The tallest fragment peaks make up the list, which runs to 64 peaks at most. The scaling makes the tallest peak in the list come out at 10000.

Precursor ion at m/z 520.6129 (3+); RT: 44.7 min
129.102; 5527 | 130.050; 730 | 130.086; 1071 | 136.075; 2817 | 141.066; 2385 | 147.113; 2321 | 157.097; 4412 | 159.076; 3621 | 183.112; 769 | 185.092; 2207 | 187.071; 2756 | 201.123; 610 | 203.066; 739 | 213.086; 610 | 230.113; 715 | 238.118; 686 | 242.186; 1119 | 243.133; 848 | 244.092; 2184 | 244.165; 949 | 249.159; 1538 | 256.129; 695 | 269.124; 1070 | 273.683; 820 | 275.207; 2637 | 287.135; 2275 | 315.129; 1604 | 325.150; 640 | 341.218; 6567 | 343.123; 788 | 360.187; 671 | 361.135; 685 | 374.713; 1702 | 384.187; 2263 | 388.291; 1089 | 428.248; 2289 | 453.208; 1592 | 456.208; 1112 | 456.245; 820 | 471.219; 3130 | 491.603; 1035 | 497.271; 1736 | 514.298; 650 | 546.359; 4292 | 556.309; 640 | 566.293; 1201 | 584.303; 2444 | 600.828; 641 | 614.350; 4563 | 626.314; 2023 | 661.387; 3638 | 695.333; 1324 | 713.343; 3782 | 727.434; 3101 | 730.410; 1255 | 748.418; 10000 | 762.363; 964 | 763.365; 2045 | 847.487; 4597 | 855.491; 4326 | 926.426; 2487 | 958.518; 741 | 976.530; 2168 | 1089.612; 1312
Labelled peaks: 748.418 y7, 129.102 y1-H2O, 847.487 y8, 157.097 a2, 546.359 y5, 713.343 b7, 661.387 y6, 159.076 internal GT, 471.219 b5, 275.207 y2, 584.303 b6, 141.066 internal GT-H2O, 147.113 y1, 287.135 internal GTQ, 384.187 internal PGTQ, 185.092 b2, 976.530 y9, 626.314 internal PGTQLE, 497.271 internal PGTQL, 374.713 y7++, 453.208 b5-H2O, 695.333 b7-H2O, 1089.612 y10, 730.410 y7-H2O, 566.293 b6-H2O, 242.186 internal LK, 388.291 y3, 130.086 y1-NH3, 269.124 internal GTQ-H2O, 491.603 y14+++, 243.133 internal LE, 273.683 y5++, 958.518 y9-H2O, 203.066 internal SD, 230.113 internal TQ, 256.129 internal PGT, 238.118 internal PGT-H2O, 361.135 internal SDGT, 600.828 y11-NH3++, 325.150 b4-H2O, 556.309 a6
Proposed peptides:
- SPGTQLEVSDGTLKK - confident
Modified residues: none
Theoretical neutral mass: 1558.8203 Da
Mass error: -2.2 ppm
Intensity explained: 66%
From protein: Uncharacterized protein (AXG93_773s1860, A0A176WCI0)
Residues: 89-103
Organism: Marchantia polymorpha

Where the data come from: Source species: Marchantia polymorpha. The protein sample was treated with trypsin for digestion. Mass spectrometer: Orbitrap Exploris 480. Fragmentation method: HCD.